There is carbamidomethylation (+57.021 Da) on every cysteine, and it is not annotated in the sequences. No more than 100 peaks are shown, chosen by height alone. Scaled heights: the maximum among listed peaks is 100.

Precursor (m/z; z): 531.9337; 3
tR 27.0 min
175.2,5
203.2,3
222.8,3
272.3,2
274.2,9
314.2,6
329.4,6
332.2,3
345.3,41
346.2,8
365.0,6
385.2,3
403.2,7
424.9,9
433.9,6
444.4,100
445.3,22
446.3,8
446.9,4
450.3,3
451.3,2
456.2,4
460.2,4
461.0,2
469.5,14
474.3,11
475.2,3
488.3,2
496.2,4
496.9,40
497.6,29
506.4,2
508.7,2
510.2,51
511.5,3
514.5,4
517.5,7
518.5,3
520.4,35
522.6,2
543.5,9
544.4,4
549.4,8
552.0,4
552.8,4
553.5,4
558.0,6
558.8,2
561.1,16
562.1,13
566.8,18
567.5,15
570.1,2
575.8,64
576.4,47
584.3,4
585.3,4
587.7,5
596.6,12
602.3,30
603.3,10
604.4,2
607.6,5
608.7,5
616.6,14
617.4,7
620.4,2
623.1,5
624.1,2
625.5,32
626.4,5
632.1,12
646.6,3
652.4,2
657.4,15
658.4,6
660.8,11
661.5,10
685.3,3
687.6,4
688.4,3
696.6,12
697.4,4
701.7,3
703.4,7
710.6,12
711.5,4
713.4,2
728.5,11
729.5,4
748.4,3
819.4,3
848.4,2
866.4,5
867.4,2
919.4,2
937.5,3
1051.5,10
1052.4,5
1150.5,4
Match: DSEAAQTYANVVAVR, probability 99%
PTMs: none; Formula: C67H108N20O25; Monoisotopic mass: 1592.7794 Da; Share of listed intensity explained: 61%; Cleavages seen: 13 of 14; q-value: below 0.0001
Ion assignments: y2 = 274.2, y3 = 345.3, y4 = 444.4, y5 = 543.5, y6 = 657.4, y7 = 728.5, y7^2+ = 365.0, y9^2+ = 496.9, y10^2+ = 561.1, y11^2+ = 596.6, y12^2+ = 632.1, y13^2+ = 696.6, b2 = 203.2, b3 = 332.2, b4 = 403.2, b5 = 474.3, b6 = 602.3, b7 = 703.4, b8 = 866.4, b9 = 937.5, b9^2+ = 469.5, b10 = 1051.5, b11 = 1150.5, b11^2+ = 575.8, b12^2+ = 625.5, b13^2+ = 660.8, b14^2+ = 710.6, b3-18 = 314.2, b4-18 = 385.2, b5-18 = 456.2, b6-18 = 584.3, b8-18 = 848.4, b8-18^2+ = 424.9, b9-18 = 919.4, b11-18^2+ = 566.8, b12-18^2+ = 616.6, y4 13C = 445.3, b5 13C = 475.2, y5 13C = 544.4, b6 13C = 603.3, y6 13C = 658.4, y7 13C = 729.5, b8 13C = 867.4, b10 13C = 1052.4

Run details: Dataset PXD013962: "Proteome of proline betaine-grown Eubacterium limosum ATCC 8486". The sample originates from Eubacterium limosum. Sample conditions: strain: ATCC 8486; material: cells; medium: defined medium with 50 mM proline betaine; treatment: growth substrate proline betaine. Protein digestion was performed with trypsin. Acquisition instrument: Orbitrap Fusion. The fragment scans are low resolution (about ±0.5 m/z).